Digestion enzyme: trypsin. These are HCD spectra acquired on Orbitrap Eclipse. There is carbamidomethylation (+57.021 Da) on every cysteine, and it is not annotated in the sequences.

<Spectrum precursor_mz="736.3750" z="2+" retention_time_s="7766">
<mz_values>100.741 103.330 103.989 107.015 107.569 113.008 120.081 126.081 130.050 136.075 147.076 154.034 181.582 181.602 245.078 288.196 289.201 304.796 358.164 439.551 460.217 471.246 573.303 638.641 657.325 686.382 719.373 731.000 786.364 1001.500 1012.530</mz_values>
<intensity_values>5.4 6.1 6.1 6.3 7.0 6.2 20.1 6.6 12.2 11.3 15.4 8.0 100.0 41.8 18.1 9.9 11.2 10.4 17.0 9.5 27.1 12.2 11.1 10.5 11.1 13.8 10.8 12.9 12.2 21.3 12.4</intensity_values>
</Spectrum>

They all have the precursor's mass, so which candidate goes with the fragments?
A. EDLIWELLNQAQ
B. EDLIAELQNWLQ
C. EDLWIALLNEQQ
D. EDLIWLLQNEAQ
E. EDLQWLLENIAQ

Option: A; peptide: EDLIWELLNQAQ.

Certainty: confident, 99%
Assigned peaks: 460.217 [y4], 1001.500 [y8], 245.078 [b2], 358.164 [b3], 147.076 [y1], 686.382 [y6], 1012.530 [b8], 130.050 [y1-NH3], 471.246 [b4], 786.364 [b6], 657.325 [b5], 573.303 [y5]